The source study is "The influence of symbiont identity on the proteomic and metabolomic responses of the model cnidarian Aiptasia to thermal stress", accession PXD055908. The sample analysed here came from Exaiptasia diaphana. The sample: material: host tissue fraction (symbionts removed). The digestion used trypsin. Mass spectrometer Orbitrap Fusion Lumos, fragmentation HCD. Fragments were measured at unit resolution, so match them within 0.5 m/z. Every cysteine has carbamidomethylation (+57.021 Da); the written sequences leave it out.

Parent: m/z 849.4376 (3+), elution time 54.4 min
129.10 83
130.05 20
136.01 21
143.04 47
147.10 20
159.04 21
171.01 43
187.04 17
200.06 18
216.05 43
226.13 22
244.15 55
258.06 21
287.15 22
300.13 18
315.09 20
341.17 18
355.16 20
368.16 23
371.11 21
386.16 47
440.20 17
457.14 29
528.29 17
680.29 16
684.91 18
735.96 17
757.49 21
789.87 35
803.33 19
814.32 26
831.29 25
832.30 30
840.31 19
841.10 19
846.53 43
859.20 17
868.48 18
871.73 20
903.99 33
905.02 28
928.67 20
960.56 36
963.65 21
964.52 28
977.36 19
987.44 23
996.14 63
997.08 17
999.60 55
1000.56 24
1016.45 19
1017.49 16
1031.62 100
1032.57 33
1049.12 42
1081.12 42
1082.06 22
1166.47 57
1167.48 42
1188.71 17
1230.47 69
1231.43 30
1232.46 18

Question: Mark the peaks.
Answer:
147.10 → y1
244.15 → y2
977.36 → y8
1230.47 → y11
680.29 → y12^2
789.87 → y14^2
846.53 → y15^2
903.99 → y16^2
960.56 → y17^2
996.14 → y18^2
1031.62 → y19^2
1081.12 → y20^2
171.01 → b2
258.06 → b3
386.16 → b4
735.96 → b15^2
129.10 → y1-H2O
226.13 → y2-H2O
355.16 → y3-NH3
368.16 → b4-H2O
143.04 → a2
528.29 → a6
1188.71 → y22^2 or b12
136.01 → Imm-Y
1231.43 → y11 13C

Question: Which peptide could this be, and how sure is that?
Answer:
1. VASQVAALDIGYKPGVNNM[Oxidation]TEQPK [99%]

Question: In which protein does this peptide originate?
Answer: NADH-ubiquinone oxidoreductase 75 kDa subunit, mitochondrial (A0A913Y037), residues 538 to 561.